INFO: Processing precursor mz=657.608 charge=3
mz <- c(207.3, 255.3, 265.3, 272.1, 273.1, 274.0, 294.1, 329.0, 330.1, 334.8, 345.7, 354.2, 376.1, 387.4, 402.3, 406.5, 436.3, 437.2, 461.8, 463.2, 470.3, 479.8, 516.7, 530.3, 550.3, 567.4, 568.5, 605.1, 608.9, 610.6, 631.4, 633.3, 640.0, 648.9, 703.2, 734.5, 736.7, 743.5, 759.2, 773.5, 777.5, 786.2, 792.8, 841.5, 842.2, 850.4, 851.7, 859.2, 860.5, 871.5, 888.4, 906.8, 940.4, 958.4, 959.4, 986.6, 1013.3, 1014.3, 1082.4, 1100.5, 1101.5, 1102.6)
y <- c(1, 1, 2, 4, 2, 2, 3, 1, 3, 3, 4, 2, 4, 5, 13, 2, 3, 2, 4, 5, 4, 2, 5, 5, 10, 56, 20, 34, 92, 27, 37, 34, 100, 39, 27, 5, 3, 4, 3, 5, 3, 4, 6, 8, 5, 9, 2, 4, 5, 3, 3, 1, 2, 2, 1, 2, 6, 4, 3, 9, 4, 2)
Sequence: (+229.16)-GDQC(+57.02)C(+57.02)YSHS(+79.97)PPTPR [high]
Calculated monoisotopic mass: 1969.8015 Da | Intensity explained: 34% | Bonds covered: 7 of 13 | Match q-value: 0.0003 | Organism: Homo sapiens | Observed mass: 1969.802 Da
Peak annotations:
| m/z | ion |
|---|---|
| 470.3 | y4 |
| 567.4 | y5 |
| 734.5 | y6 |
| 871.5 | y7 |
| 436.3 | y7^2+ |
| 958.4 | y8 |
| 479.8 | y8^2+ |
| 402.3 | b2 |
| 530.3 | b3 |
| 1100.5 | b7 |
| 703.2 | b9^2+ |
| 550.3 | y5-NH3 |
| 773.5 | y7-H3PO4 |
| 387.4 | y7-H3PO4^2+ |
| 860.5 | y8-H3PO4 |
| 1082.4 | b7-H2O |
| 841.5 | b12-H2O^2+ |
| 610.6 | b8-H2O^2+ or b8-NH3^2+ |
| 850.4 | b5 or b12^2+ |
| 568.5 | y5 13C |
| 959.4 | y8 13C |
| 1101.5 | b7 13C |

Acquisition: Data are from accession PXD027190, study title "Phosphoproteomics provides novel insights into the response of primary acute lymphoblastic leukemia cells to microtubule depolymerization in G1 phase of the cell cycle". In terms of species, the sample is from Homo sapiens. The study asks which protein expression and phosphorylation changes follow microtubule depolymerization by vincristine in G1-phase primary acute lymphoblastic leukemia cells. Elutriated G1 cells were treated with vehicle or vincristine for 12 h, with or without palbociclib pretreatment to block death induction, in biological triplicate and measured by TMT-multiplexed phosphoproteomics and total proteomics. Proteolytic enzyme: trypsin. Source instrument: Orbitrap Fusion Lumos. The fragment scans are low resolution (about ±0.5 m/z).